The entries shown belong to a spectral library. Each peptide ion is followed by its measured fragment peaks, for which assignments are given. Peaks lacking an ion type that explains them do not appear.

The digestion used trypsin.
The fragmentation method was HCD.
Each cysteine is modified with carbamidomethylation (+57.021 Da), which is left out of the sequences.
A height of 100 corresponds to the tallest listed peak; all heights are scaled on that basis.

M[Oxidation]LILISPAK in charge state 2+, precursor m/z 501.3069
70.066 -> 31 = imm(P)
84.081 -> 10 = imm(K-NH3)
86.097 -> 100 = imm(L/I)
129.102 -> 13 = y1-H2O
130.087 -> 5 = y1-NH3
147.113 -> 18 = y1
197.129 -> 7 = b2-CH4SO
199.180 -> 17 = internal-LI-CO
201.123 -> 7 = y2-NH3
218.150 -> 5 = y2
227.175 -> 12 = internal-LI
233.131 -> 65 = a2
261.126 -> 21 = b2
297.193 -> 5 = y3-H2O
310.212 -> 8 = b3-CH4SO
315.202 -> 43 = y3
374.210 -> 25 = b3
402.234 -> 34 = y4
469.306 -> 5 = prec-CH4SO^2
515.319 -> 13 = y5
628.402 -> 32 = y6
741.485 -> 24 = y7
Match probability: 99%

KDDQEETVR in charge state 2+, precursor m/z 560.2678
84.045 -> 2 = imm(E-H2O)
84.082 -> 100 = imm(K-NH3)
101.108 -> 8 = a1
102.056 -> 2 = imm(E)
112.088 -> 7 = imm(R-NH3)
158.093 -> 5 = y1-NH3
175.119 -> 37 = y1
226.119 -> 7 = b2-H2O
227.103 -> 4 = b2-NH3
244.129 -> 6 = b2
341.147 -> 2 = b3-H2O
342.127 -> 2 = b3-NH3
359.156 -> 8 = b3
372.186 -> 2 = y6-H2O^2
375.235 -> 8 = y3
504.277 -> 12 = y4
551.755 -> 13 = prec-NH3^2
633.320 -> 12 = y5
743.370 -> 2 = y6-H2O
744.351 -> 5 = y6-NH3
761.373 -> 13 = y6
876.406 -> 21 = y7
974.400 -> 2 = y8-NH3
991.434 -> 36 = y8
Match probability: 99%

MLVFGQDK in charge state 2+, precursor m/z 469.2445
72.082 -> 31 = imm(V)
84.045 -> 4 = imm(Q-NH3)
84.081 -> 9 = imm(K-NH3)
86.097 -> 100 = imm(L/I)
101.071 -> 7 = imm(Q)
104.053 -> 36 = imm(M)
120.081 -> 68 = imm(F)
129.102 -> 18 = y1-H2O
130.086 -> 5 = y1-NH3
147.113 -> 11 = y1
217.137 -> 90 = a2
219.150 -> 9 = internal-VF-CO
244.093 -> 2 = internal-QD
244.129 -> 3 = y2-H2O
245.132 -> 28 = b2
247.144 -> 6 = internal-VF
262.139 -> 10 = y2
301.114 -> 3 = internal-GQD
304.165 -> 3 = internal-VFG
333.154 -> 4 = internal-FGQ
344.199 -> 4 = b3
372.186 -> 3 = y3-H2O
373.172 -> 3 = y3-NH3
390.199 -> 3 = y3
447.219 -> 23 = y4
594.288 -> 33 = y5
693.355 -> 32 = y6
806.438 -> 7 = y7
Match probability: 99%

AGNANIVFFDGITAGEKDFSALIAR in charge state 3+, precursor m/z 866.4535
186.086 -> 36 = internal-NA
228.132 -> 21 = internal-NI
300.129 -> 19 = internal-NAN
524.241 -> 36 = b6-NH3
541.264 -> 31 = b6
639.343 -> 18 = y12^2
689.862 -> 31 = y13^2
774.923 -> 39 = y15^2
775.421 -> 45 = y15^2+i
777.467 -> 38 = y7
832.438 -> 24 = y16^2
892.486 -> 26 = y8
905.965 -> 44 = y17^2
906.462 -> 53 = y17^2+i
979.497 -> 91 = y18^2
984.479 -> 15 = b19^2
1020.565 -> 38 = y9
1029.032 -> 100 = y19^2
1149.612 -> 18 = y10
1206.637 -> 73 = y11
1277.677 -> 45 = y12
1378.726 -> 93 = y13
1548.829 -> 25 = y15
1810.907 -> 14 = y17
Match probability: 99%